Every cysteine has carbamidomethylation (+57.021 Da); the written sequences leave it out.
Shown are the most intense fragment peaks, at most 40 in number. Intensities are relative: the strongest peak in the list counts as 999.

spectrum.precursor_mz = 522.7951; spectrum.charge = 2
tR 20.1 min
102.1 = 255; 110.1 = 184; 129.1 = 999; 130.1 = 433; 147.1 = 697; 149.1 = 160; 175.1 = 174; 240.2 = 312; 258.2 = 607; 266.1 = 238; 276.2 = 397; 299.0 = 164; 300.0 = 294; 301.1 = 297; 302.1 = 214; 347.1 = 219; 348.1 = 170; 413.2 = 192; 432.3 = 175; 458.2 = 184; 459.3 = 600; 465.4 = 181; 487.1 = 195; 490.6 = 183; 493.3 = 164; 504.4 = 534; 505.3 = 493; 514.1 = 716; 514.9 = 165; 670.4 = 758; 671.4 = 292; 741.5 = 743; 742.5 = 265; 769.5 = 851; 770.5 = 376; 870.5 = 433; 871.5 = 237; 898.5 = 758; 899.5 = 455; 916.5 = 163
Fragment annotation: y1 at 147.1, y2 at 276.2, y4 at 432.3, b3 at 413.2, b6 at 670.4, b7 at 769.5, b8 at 898.5, a1 or y1-H2O at 129.1, prec-H2O++ at 514.1, b6 iso1 at 671.4, b7 iso1 at 770.5, b8 iso1 at 899.5
Possible sequences: {"RQQISGVEK": "99%"}
Mods: none; Monoisotopic mass: 1043.5724 Da; Precursor error: +3.1 ppm; Matched intensity: 45%; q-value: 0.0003; Residues the ladder does not order: R1-Q3, I4-S5

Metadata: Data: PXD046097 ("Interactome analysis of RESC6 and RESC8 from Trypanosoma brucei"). The sample derives from Trypanosoma brucei. The study asks how the organizer protein RESC14 shapes protein interactions within the RNA editing substrate binding complex in Trypanosoma brucei mitochondria. RESC6 and RESC8 were TurboID-tagged in a RESC14 RNAi background, biotinylated mitochondrial proteins were pulled down with streptavidin, and the parental 29-13 cells served as the negative control. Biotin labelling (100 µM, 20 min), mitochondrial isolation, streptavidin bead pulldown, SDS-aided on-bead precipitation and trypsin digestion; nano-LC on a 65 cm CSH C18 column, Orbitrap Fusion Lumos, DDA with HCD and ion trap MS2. Sample details: strain: procyclic form 29-13; material: mitochondrial extract; extract: streptavidin pulldown of biotinylated proteins; genotype: RESC6-TurboID, RESC14 RNAi. Protease for the digest: trypsin. Spectra were recorded on Orbitrap Fusion Lumos using HCD fragmentation. Low-resolution MS/MS; allow 0.5 m/z on fragment masses.